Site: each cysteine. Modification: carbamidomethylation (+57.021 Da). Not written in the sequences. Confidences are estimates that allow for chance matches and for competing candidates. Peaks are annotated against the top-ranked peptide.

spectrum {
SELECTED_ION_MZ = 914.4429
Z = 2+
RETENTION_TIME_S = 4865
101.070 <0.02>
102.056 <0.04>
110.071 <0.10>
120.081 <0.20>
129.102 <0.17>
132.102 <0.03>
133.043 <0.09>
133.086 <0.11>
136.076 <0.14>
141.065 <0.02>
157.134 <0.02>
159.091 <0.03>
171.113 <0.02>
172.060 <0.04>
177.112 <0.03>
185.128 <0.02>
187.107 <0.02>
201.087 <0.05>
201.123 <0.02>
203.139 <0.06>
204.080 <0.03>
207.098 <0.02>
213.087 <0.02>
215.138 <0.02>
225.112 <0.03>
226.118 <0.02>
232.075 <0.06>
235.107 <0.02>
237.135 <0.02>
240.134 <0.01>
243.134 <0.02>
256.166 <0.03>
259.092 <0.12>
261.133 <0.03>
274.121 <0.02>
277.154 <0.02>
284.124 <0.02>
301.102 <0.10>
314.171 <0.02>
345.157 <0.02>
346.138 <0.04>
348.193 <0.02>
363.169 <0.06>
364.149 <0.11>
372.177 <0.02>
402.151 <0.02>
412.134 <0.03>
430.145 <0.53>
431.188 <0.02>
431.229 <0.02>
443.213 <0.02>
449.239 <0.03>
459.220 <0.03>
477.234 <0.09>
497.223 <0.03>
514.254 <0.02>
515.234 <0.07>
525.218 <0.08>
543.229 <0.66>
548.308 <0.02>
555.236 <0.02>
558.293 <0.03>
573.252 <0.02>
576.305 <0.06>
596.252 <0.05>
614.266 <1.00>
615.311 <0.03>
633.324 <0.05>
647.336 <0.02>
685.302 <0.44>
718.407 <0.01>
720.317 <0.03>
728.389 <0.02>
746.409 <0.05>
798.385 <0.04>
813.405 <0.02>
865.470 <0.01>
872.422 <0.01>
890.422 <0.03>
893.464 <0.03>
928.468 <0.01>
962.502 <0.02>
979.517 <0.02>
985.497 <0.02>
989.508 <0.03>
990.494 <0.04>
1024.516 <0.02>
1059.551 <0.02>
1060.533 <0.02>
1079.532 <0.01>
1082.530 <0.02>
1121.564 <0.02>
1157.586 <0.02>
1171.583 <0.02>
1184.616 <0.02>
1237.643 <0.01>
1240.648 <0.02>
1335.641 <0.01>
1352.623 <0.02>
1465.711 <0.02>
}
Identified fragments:
y1 132.102
y2 203.139
y3 363.169
b2 201.087
b3 364.149
b4 477.234
b5 576.305
b6 633.324
b7 746.409
b12 1352.623
b13 1465.711
y2-18 185.128
y3-18 345.157
b3-18 346.138
b4-18 459.220
b5-18 558.293
b6-18 615.311
b7-18 728.389
a1 102.056
a4 449.239
a5 548.308
imm F 120.081
imm C(cam) 133.043
imm Y 136.076
Likeliest peptide: EAYLVGLFEDTNLCAI, 0.99
Modified residues: only the fixed ones | Formula: C82H126N18O27S | Calculated mass: 1826.8761 Da | Precursor mass error: -2.6 ppm | Intensity explained: 21% | Stretches of unproven order: E1-A2, F8-N12

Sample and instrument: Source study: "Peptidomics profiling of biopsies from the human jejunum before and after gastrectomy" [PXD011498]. Taxonomy: Homo sapiens. The study asks whether the peptide hormone content of the human jejunum changes after total gastrectomy, which could explain the raised plasma GLP-1 and PYY seen after surgery. Jejunal biopsies taken at surgery were compared with endoscopic biopsies from the same site after surgery, using intact-peptide LC-MS/MS. Recorded for this sample: material: jejunum biopsy tissue; extract: peptides, guanidine HCl homogenate, acetonitrile precipitation, HLB solid phase extraction, reduced and alkylated. Sample preparation did not include digestion with a protease. Note that the instrument was Q Exactive.